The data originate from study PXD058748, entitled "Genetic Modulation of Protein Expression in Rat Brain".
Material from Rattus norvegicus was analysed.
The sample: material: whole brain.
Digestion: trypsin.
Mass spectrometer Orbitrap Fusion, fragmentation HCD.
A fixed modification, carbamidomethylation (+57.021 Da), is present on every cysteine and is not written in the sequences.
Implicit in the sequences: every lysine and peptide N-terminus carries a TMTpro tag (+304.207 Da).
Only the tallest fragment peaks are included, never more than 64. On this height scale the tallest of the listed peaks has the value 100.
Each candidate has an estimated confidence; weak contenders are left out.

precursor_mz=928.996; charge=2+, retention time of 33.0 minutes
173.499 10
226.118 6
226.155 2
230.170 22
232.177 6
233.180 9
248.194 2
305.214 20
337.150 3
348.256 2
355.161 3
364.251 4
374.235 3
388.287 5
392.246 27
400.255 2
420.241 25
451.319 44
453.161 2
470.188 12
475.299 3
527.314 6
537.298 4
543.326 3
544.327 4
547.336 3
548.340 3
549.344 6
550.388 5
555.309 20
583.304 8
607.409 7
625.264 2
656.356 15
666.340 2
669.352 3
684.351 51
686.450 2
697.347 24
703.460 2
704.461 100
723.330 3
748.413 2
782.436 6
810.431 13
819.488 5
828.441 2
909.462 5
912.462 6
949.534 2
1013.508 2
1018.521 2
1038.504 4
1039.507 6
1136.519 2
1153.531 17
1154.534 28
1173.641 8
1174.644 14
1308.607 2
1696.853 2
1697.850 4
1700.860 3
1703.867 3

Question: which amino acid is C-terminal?
K, lysine.

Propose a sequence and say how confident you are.
SYEPQEDPGVK (high, 99%)

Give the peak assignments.
  451.319 y1+
  550.388 y2+
  607.409 y3+
  704.461 y4+
  819.488 y5+
  1173.641 y8+
  392.246 b1+
  555.309 b2+
  684.351 b3+
  909.462 b5+
  1038.504 b6+
  1153.531 b7+
  686.450 y4-H2O+
  537.298 b2-H2O+
  666.340 b3-H2O+
  364.251 a1+
  527.314 a2+
  656.356 a3+
  226.118 internal PQ
  337.150 internal EPQ-H2O
  355.161 internal EPQ
  470.188 internal PQED
  305.214 cleaved tag

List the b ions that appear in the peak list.
b1, b2, b3, b5, b6 and b7.